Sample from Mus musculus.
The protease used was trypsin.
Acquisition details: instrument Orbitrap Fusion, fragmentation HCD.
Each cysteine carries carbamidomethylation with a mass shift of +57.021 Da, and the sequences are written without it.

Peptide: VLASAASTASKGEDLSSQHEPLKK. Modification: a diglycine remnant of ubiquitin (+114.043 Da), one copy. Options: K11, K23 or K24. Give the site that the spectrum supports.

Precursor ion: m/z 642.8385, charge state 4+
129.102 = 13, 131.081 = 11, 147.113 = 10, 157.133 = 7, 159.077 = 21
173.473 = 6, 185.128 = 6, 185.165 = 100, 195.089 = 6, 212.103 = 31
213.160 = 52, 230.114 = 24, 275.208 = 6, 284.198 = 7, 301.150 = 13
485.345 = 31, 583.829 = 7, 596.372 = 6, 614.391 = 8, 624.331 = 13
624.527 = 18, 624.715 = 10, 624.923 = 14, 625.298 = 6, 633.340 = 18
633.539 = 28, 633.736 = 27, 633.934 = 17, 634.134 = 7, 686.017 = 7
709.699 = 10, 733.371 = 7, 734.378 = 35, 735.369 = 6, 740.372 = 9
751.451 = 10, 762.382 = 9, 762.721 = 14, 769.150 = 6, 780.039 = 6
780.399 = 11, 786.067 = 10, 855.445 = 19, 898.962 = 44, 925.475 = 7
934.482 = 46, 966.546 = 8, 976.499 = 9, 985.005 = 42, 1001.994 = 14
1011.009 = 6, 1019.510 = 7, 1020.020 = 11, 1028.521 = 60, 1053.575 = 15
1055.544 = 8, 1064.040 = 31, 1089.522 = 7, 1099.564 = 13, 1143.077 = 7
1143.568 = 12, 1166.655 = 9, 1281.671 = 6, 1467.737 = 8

Fits K11, not K23: y4 at 485.345, y13++ at 734.378 and y9 at 1053.575. What is seen for y4 at 485.345, y13++ at 734.378 and y9 at 1053.575 fits K11 and does not fit K24. K11 bears the modification, and the peptide is VLASAASTASK[GG]GEDLSSQHEPLKK.

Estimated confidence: 99%
Peak annotations: 185.165 [a2], 1028.521 [y18++], 213.160 [b2], 934.482 [y16++], 898.962 [y15++], 985.005 [y17++], 734.378 [y13++], 212.103 [internal ASA-H2O], 1064.040 [y19++], 485.345 [y4], 230.114 [internal ASA], 159.077 [internal AS], 855.445 [y14++], 1053.575 [y9], 762.721 [y21+++ M+1], 1099.564 [y20++], 129.102 [y1-H2O], 301.150 [internal ASAA], 1020.020 [y18-NH3++], 131.081 [internal AS-CO], 147.113 [y1], 709.699 [y19+++], 751.451 [y6], 786.067 [y22+++], 762.382 [y21+++], 976.499 [y17-NH3++], 1166.655 [y10], 614.391 [y5], 966.546 [y8], 1467.737 [y13], 925.475 [y16-H2O++], 686.017 [y18+++], 284.198 [b3], 1019.510 [y18-H2O++], 583.829 [y10++], 1143.077 [y21++], 157.133 [internal LA-CO], 733.371 [y20+++], 185.128 [internal LA], 275.208 [y2], 596.372 [y5-H2O], 1281.671 [y11]